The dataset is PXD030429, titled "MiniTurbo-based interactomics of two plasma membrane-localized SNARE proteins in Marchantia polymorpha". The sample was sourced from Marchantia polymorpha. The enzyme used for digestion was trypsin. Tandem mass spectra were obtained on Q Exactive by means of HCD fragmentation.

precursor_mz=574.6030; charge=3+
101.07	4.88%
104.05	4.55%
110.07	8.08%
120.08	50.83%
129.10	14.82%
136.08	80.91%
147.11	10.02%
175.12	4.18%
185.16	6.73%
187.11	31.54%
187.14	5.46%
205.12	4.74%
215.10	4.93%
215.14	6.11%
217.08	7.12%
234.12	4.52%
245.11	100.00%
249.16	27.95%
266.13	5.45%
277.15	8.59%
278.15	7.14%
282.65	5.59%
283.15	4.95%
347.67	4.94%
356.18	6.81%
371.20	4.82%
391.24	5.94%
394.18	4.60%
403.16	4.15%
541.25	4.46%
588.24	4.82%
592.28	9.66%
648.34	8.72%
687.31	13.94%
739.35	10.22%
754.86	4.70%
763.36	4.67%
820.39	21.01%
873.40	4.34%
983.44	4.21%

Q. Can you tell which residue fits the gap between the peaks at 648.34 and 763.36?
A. Taking the difference yields 115.02, in agreement with aspartate (D), residue mass 115.03.

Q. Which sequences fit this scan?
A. TPHQQFYGDGAELMK
Match confidence: almost certain

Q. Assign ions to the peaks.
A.
- y(1), 147.11
- y(2), 278.15
- y(3), 391.24
- y(6), 648.34
- y(7), 763.36
- y(8), 820.39
- y(9), 983.44
- b(5), 592.28
- b(6), 739.35
- y(1)-H2O, 129.10
- internal HQ, 266.13
- internal HQQ, 394.18
- internal HQQF, 541.25
- imm(Q), 101.07
- imm(M), 104.05
- imm(H), 110.07
- imm(F), 120.08
- imm(Y), 136.08

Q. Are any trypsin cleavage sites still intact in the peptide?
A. The peptide contains none.

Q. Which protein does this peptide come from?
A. RNA uridylyltransferase (AXG93_1633s1070, A0A176VSR3), residues 267 to 281.

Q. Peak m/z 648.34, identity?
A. Peak at m/z 648.34, assigned y(6): the last 6 residues (GAELMK), charge 1+.